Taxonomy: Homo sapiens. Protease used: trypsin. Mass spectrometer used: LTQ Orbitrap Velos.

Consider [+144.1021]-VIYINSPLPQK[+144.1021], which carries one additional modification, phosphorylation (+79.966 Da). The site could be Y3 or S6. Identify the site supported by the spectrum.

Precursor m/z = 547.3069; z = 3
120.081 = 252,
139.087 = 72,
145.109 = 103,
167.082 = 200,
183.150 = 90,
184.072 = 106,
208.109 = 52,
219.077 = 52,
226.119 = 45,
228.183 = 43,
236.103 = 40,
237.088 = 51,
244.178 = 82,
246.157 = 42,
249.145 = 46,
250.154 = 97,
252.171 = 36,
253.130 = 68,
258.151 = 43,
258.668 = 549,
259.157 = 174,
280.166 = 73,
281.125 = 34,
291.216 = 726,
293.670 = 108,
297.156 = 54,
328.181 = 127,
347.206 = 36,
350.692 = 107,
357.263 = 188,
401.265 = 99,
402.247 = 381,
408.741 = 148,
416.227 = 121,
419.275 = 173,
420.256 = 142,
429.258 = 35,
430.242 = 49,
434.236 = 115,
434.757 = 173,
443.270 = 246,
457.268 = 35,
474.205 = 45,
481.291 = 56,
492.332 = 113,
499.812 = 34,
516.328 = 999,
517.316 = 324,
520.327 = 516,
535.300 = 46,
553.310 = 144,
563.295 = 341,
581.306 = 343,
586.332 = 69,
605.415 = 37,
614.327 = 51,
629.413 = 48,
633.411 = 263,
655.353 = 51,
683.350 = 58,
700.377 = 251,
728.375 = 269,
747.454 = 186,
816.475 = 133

The modification must be on S6, not on Y3, to fit b3 at 520.327, b4 at 633.411 and b5 at 747.454. The modification is on S6: [+144.1021]-VIYINS[+79.9663]PLPQK[+144.1021].

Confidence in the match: very strong, 99%
Assigned peaks: {"145.109": "tag ion", "226.119": "int PQ", "244.178": "b1", "250.154": "y3-NH3++", "258.668": "y3++", "291.216": "y1", "357.263": "b2", "401.265": "y2-H2O", "402.247": "y2-NH3", "419.275": "y2", "492.332": "a3", "516.328": "y3", "520.327": "b3", "605.415": "a4", "629.413": "y4", "633.411": "b4", "747.454": "b5", "816.475": "b6-H3PO4"}